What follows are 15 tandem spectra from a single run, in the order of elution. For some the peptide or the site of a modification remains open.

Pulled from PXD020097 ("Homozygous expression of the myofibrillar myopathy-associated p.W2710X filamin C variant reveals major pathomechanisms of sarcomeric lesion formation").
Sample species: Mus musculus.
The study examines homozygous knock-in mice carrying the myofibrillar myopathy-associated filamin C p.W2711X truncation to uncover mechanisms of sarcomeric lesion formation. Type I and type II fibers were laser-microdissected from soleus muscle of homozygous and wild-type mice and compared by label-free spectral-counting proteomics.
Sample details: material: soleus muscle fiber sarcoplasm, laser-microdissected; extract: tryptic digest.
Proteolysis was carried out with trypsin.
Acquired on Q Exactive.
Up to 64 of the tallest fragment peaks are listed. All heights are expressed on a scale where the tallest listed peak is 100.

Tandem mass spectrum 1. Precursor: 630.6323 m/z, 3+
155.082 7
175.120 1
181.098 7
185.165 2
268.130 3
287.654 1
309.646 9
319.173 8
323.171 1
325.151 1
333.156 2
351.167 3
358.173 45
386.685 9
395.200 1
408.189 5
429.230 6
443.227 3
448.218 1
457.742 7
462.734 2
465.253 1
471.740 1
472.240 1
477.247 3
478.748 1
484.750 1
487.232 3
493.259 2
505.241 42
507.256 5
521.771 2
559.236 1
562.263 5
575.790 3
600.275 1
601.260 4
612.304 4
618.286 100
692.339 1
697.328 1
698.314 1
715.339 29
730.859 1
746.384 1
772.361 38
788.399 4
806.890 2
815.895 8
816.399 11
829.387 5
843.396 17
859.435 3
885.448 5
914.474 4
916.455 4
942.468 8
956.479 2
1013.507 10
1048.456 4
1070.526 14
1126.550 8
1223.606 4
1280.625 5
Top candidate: none found

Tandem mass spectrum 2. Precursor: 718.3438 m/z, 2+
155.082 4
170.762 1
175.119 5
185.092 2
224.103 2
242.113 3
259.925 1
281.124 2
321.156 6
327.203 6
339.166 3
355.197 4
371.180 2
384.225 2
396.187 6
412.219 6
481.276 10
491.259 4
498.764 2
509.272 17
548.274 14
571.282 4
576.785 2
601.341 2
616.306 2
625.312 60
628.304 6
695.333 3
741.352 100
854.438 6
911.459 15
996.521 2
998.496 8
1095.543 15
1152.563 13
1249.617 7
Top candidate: GEPGPSGLP(ox)GPP(ox)GER
Est. probability: 70%
Other contenders: anything else (confidence 30%)
Ion assignments: 155.082 is internal PG | 175.119 is y1 | 185.092 is internal PS | 224.103 is internal GPS-H2O | 242.113 is internal GPS | 339.166 is internal PGPS | 355.197 is internal PSGL | 371.180 is y7^2 | 396.187 is internal PGPSG | 509.272 is internal PGPSGL | 548.274 is y11^2 | 571.282 is y5 | 576.785 is y12^2 | 616.306 is y13-H2O^2 | 625.312 is y13^2 | 628.304 is y6 | 695.333 is b8 | 741.352 is y7 | 854.438 is y8 | 911.459 is y9 | 998.496 is y10 | 1095.543 is y11 | 1152.563 is y12 | 1249.617 is y13

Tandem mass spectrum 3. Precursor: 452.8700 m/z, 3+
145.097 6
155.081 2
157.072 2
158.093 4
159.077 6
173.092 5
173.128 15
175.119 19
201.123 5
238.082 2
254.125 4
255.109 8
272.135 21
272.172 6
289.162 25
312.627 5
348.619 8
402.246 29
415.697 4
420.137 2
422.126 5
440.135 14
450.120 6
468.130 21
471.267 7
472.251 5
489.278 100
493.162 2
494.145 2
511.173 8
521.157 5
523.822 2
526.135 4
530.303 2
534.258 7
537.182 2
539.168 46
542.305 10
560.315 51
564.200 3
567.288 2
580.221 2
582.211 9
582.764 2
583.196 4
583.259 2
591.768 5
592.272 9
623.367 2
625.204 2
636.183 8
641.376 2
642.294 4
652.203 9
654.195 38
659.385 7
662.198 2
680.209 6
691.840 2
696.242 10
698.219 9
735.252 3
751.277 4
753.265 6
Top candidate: ATDAEADVASLNR and an aluminium ion in place of three protons (+23.958 Da), position not fixed by the fragments
Est. probability: 90%
Other contenders: none
Ion assignments: 145.097 is a2 | 155.081 is b2-H2O | 158.093 is y1-NH3 | 159.077 is internal AS | 173.092 is b2 | 173.128 is internal SL-CO | 175.119 is y1 | 201.123 is internal SL | 272.135 is y2-NH3 | 289.162 is y2 | 402.246 is y3 | 471.267 is y4-H2O | 472.251 is y4-NH3 | 489.278 is y4 | 494.145 is b5-H2O | 542.305 is y5-H2O | 560.315 is y5 | 583.196 is b6 | 641.376 is y6-H2O | 659.385 is y6 | 680.209 is b7-H2O | 698.219 is b7

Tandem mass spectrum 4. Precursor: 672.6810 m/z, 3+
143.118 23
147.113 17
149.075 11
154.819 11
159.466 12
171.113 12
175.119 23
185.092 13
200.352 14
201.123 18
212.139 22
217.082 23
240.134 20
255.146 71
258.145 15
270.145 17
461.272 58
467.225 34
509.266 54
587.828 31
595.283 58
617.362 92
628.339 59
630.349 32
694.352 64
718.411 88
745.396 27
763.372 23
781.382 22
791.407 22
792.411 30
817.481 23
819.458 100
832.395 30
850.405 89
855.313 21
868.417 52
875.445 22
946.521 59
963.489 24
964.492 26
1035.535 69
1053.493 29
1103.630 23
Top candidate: SIHEQVSSISETTK(fo)SVQK
Est. probability: 90%
Other contenders: none
Ion assignments: 147.113 is y1 | 201.123 is b2 | 217.082 is internal SE | 258.145 is y2-NH3 | 461.272 is y4 | 467.225 is b4 | 509.266 is y9-H2O^2 | 595.283 is b5 | 617.362 is y5 | 694.352 is b6 | 718.411 is y6 | 763.372 is b7-H2O | 781.382 is b7 | 819.458 is y7 | 850.405 is b8-H2O | 868.417 is b8 | 963.489 is b9-H2O | 964.492 is b9-H2O isotope | 1035.535 is y9

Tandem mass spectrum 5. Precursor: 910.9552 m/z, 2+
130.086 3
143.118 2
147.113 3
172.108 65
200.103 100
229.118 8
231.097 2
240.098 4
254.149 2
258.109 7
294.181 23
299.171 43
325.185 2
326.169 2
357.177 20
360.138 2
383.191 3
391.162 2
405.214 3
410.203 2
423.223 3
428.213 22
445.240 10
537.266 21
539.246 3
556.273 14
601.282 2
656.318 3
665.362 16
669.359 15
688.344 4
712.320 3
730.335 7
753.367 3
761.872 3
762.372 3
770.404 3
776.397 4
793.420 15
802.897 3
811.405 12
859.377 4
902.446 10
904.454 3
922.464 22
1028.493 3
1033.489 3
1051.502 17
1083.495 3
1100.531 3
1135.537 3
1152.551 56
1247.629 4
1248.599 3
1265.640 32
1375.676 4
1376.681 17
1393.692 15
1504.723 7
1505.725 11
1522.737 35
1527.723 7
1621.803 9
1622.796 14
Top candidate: (cam)-AAVEQLTEEQKNEFK
Est. probability: 75%
Other contenders: anything else (confidence 25%)
Ion assignments: 130.086 is y1-NH3 | 147.113 is y1 | 172.108 is a2 | 200.103 is b2 | 229.118 is internal VE | 231.097 is internal TE | 240.098 is internal EQ-H2O | 258.109 is internal EQ | 294.181 is y2 | 299.171 is b3 | 357.177 is internal VEQ | 360.138 is internal TEE | 391.162 is internal NEF | 405.214 is y3-H2O | 410.203 is b4-H2O | 423.223 is y3 | 428.213 is b4 | 537.266 is y4 | 539.246 is b5-NH3 | 556.273 is b5 | 665.362 is y5 | 669.359 is b6 | 688.344 is y11-H2O^2 | 761.872 is y12^2 | 762.372 is y12^2 isotope | 770.404 is b7 | 776.397 is y6-NH3 | 793.420 is y6 | 802.897 is y13-NH3^2 | 811.405 is y13^2 | 902.446 is precursor-NH3^2 | 904.454 is y7-H2O | 922.464 is y7 | 1028.493 is b9 | 1033.489 is y8-H2O | 1051.502 is y8 | 1135.537 is y9-NH3 | 1152.551 is y9 | 1247.629 is y10-H2O | 1248.599 is y10-NH3 | 1265.640 is y10 | 1375.676 is y11-H2O | 1376.681 is y11-NH3 | 1393.692 is y11 | 1504.723 is y12-H2O | 1505.725 is y12-NH3 | 1522.737 is y12 | 1527.723 is b13 | 1621.803 is y13 | 1622.796 is y13 isotope

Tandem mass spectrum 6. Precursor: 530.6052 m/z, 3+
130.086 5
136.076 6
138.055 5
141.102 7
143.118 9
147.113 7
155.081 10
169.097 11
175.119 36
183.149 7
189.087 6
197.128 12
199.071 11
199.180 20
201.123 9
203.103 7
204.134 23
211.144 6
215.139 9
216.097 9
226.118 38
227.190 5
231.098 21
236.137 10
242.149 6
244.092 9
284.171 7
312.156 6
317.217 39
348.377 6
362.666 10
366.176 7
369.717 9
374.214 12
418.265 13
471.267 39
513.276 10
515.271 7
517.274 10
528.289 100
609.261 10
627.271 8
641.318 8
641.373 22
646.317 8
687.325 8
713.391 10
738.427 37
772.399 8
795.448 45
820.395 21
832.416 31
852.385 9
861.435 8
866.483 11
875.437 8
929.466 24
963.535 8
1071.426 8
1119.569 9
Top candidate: (cam)-GETGPAGPAGPIGPAGAR
Est. probability: 60%
Other contenders: GE(cam)TGPAGPAGPIGPAGAR (confidence 10%); anything else (confidence 30%)
Same sequence; the site is what is uncertain.
Ion assignments (best match): 141.102 is internal PA-CO | 155.081 is internal GP | 169.097 is internal PA | 175.119 is y1 | 183.149 is internal PI-CO | 203.103 is internal ET-CO | 211.144 is internal PI | 216.097 is a2 | 226.118 is internal GPA | 231.098 is internal ET | 236.137 is y5^2 | 244.092 is b2 | 369.717 is y8^2 | 374.214 is y4 | 471.267 is y5 | 528.289 is y6 | 609.261 is b7-H2O | 627.271 is b7 | 641.373 is y7 | 738.427 is y8 | 795.448 is y9 | 852.385 is b10 | 866.483 is y10 | 963.535 is y11

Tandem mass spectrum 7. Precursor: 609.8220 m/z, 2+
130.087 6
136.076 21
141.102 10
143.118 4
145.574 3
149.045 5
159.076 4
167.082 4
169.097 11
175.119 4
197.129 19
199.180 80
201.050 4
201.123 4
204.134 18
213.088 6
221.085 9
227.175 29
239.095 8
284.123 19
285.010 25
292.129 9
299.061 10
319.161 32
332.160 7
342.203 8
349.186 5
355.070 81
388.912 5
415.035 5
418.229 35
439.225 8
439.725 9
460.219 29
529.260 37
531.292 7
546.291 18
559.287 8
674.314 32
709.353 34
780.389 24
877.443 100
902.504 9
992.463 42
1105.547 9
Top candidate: ILDPAYQVDK(cam)
Est. probability: 45%
Other contenders: ILDPAYQVD(cam)K (confidence 25%); anything else (confidence 30%)
Same sequence; the site is what is uncertain.
Ion assignments (best match): 136.076 is imm Y | 141.102 is internal PA-CO | 169.097 is internal PA | 199.180 is a2 | 204.134 is y1 | 213.088 is internal DP | 227.175 is b2 | 284.123 is internal DPA | 292.129 is internal YQ | 319.161 is y2 | 332.160 is internal PAY | 342.203 is b3 | 418.229 is y3 | 439.225 is y7^2 | 460.219 is internal PAYQ | 529.260 is y4-NH3 | 546.291 is y4 | 559.287 is internal PAYQV | 674.314 is internal PAYQVD | 709.353 is y5 | 780.389 is y6 | 877.443 is y7 | 992.463 is y8 | 1105.547 is y9

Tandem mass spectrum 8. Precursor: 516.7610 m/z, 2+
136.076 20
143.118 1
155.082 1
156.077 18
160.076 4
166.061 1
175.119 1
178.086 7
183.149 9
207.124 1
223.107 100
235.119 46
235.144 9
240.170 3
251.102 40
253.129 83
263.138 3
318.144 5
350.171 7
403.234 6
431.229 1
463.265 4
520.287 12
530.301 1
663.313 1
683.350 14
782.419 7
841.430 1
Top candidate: SYVYGPIPH
Est. probability: 99%
Other contenders: none
Ion assignments: 136.076 is imm Y | 155.082 is internal GP | 156.077 is y1 | 223.107 is a2 | 235.119 is y2-H2O | 235.144 is internal YV-CO | 251.102 is b2 | 253.129 is y2 | 263.138 is internal YV | 318.144 is internal YGP | 350.171 is b3 | 431.229 is internal YGPI | 463.265 is y4 | 520.287 is y5 | 683.350 is y6 | 782.419 is y7

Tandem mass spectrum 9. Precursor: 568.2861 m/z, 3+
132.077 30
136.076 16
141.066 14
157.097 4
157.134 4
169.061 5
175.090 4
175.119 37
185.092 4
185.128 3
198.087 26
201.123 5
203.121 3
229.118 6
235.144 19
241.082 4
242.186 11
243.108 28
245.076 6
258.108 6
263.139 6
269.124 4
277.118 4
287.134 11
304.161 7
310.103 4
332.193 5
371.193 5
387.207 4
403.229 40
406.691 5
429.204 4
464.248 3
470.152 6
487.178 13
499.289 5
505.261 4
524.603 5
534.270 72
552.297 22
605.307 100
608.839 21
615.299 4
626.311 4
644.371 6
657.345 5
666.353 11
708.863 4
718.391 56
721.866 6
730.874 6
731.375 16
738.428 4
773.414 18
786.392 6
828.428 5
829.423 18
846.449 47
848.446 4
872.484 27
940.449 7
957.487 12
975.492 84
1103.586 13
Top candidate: (cam)-GQEDLKEQLAMVER
Est. probability: 75%
Other contenders: anything else (confidence 25%)
Ion assignments: 157.134 is internal LA-CO | 175.119 is y1 | 185.128 is internal LA | 201.123 is internal DL-CO | 229.118 is internal DL | 242.186 is internal LK | 243.108 is b2 | 245.076 is internal ED | 258.108 is internal QE | 287.134 is y2-NH3 | 304.161 is y2 | 371.193 is internal EQL | 403.229 is y3 | 429.204 is b7^2 | 470.152 is b4-NH3 | 487.178 is b4 | 499.289 is internal LKEQ | 534.270 is y4 | 552.297 is y9^2 | 605.307 is y5 | 608.839 is y10^2 | 657.345 is y11-H2O^2 | 666.353 is y11^2 | 718.391 is y6 | 721.866 is y12-H2O^2 | 730.874 is y12^2 | 786.392 is y13-NH3^2 | 829.423 is y7-NH3 | 846.449 is y7 | 957.487 is y8-H2O | 975.492 is y8 | 1103.586 is y9

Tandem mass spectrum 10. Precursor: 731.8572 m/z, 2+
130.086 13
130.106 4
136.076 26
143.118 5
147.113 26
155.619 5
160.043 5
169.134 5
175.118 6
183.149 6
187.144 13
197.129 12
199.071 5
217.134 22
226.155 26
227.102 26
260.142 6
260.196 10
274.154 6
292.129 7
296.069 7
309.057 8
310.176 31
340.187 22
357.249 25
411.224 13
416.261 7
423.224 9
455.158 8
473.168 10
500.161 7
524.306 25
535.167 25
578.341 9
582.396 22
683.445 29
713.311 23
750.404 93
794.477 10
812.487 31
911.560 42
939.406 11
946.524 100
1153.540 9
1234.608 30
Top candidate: C(cam)N(-nh3)MKPVPELTYK
Est. probability: 70%
Other contenders: anything else (confidence 30%)
Ion assignments: 130.086 is y1-NH3 | 136.076 is imm Y | 147.113 is y1 | 169.134 is internal PV-CO | 197.129 is internal PV | 226.155 is internal KP | 227.102 is internal PE | 260.142 is internal MK | 310.176 is y2 | 340.187 is internal PEL | 411.224 is y3 | 423.224 is internal PVPE | 500.161 is b4-NH3 | 524.306 is y4 | 713.311 is b6 | 750.404 is y6 | 939.406 is b8 | 946.524 is y8 | 1153.540 is b10

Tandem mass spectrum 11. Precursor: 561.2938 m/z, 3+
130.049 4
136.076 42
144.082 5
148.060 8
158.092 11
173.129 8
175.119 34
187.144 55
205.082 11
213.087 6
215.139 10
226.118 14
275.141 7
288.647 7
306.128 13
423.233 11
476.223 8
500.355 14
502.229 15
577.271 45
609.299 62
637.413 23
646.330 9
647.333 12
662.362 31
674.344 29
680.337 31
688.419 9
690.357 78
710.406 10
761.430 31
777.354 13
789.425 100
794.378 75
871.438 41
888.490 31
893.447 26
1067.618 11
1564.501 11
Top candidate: (cam)-FRDTIVVNAGETFR
Est. probability: 70%
Other contenders: anything else (confidence 30%)
Ion assignments: 158.092 is y1-NH3 | 175.119 is y1 | 187.144 is internal TI-CO | 215.139 is internal TI | 423.233 is y3 | 476.223 is b3 | 577.271 is b4 | 609.299 is y5 | 662.362 is a5 | 680.337 is y6 | 690.357 is b5 | 761.430 is a6 | 777.354 is y7-NH3 | 789.425 is b6 | 794.378 is y7 | 888.490 is b7 | 893.447 is y8

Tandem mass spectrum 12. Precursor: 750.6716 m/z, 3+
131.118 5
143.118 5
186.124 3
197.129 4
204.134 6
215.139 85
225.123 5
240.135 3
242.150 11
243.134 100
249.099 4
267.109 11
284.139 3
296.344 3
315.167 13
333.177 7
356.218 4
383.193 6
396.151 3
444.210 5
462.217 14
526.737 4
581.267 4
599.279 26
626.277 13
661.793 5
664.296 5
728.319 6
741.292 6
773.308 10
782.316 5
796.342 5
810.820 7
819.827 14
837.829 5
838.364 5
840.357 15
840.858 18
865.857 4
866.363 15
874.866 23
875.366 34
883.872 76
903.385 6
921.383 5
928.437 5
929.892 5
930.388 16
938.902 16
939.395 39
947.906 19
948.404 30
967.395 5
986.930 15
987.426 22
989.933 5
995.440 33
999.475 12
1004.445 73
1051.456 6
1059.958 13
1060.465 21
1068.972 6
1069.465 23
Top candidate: LELQSALEEAEASLEHEEGK with a calcium ion in place of two protons (+37.947 Da); the site is not settled
Est. probability: 90%
Other contenders: none
Ion assignments: 186.124 is y2-H2O | 204.134 is y2 | 215.139 is a2 | 225.123 is b2-H2O | 242.150 is internal LQ | 243.134 is b2 | 249.099 is internal EH-H2O | 267.109 is internal EH | 315.167 is y3-H2O | 333.177 is y3 | 356.218 is b3 | 396.151 is internal EHE | 444.210 is y4-H2O | 462.217 is y4 | 581.267 is y5-H2O | 599.279 is y5 | 728.319 is y6 | 840.357 is y15^2 | 840.858 is y15^2 isotope | 874.866 is y16-H2O^2 | 875.366 is y16-NH3^2 | 883.872 is y16^2 | 928.437 is y8 | 938.902 is y17-H2O^2 | 939.395 is y17-NH3^2 | 947.906 is y17^2 | 948.404 is y17^2 isotope | 995.440 is y18-H2O^2 | 999.475 is y9 | 1004.445 is y18^2 | 1051.456 is b9 | 1059.958 is y19-H2O^2 | 1060.465 is y19-H2O^2 isotope | 1068.972 is y19^2

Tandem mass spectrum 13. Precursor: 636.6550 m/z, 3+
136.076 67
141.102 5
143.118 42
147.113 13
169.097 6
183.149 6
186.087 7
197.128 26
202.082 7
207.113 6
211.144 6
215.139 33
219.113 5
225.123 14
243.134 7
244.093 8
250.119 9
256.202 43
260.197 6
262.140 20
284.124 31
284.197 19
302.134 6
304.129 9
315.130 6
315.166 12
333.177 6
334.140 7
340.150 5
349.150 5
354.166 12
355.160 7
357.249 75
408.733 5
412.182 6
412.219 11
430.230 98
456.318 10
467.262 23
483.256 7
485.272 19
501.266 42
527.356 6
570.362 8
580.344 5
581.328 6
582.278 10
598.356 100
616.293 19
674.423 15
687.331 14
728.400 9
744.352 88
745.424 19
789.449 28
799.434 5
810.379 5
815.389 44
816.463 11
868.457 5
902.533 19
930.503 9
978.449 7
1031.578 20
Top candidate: (cam)-LLSNLFANYAGADAPADK
Est. probability: 70%
Other contenders: anything else (confidence 30%)
Ion assignments: 136.076 is imm Y | 141.102 is internal AP-CO | 143.118 is a1 | 147.113 is y1 | 169.097 is internal AP | 186.087 is internal AN | 202.082 is internal SN | 219.113 is internal FA | 244.093 is internal GAD | 256.202 is a2 | 262.140 is y2 | 284.124 is internal DAP | 284.197 is b2 | 315.130 is internal AGAD | 315.166 is y3-H2O | 333.177 is y3 | 349.150 is internal ANY | 355.160 is internal ADAP | 412.219 is y4-H2O | 430.230 is y4 | 467.262 is b4-H2O | 483.256 is y5-H2O | 485.272 is b4 | 501.266 is y5 | 570.362 is a5 | 580.344 is b5-H2O | 581.328 is b5-NH3 | 598.356 is b5 | 616.293 is y6 | 687.331 is y7 | 728.400 is b6-NH3 | 744.352 is y8 | 745.424 is b6 | 799.434 is b7-NH3 | 815.389 is y9 | 816.463 is b7 | 930.503 is b8 | 978.449 is y10

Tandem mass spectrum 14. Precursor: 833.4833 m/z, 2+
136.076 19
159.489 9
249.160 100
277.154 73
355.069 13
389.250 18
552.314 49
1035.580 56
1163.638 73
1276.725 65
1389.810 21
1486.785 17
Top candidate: YIILQK(fo)DLVYTLR
Est. probability: 90%
Other contenders: none
Ion assignments: 136.076 is imm Y | 249.160 is a2 | 277.154 is b2 | 389.250 is y3 | 552.314 is y4 | 1035.580 is y8 | 1163.638 is y9 | 1276.725 is y10 | 1389.810 is y11

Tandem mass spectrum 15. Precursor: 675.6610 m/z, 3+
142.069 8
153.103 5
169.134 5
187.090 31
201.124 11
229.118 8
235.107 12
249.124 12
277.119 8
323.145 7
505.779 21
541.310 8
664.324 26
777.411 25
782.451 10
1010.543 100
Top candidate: MMDFETFLPMLQH(cam)ISK
Est. probability: 35%
Other contenders: anything else (confidence 65%)
Ion assignments: 201.124 is internal IS | 249.124 is internal TF | 277.119 is internal FE | 323.145 is internal QH(cam) | 505.779 is y8^2 | 541.310 is y4 | 664.324 is internal PMLQH(cam) | 777.411 is internal PMLQH(cam)I | 782.451 is y6 | 1010.543 is y8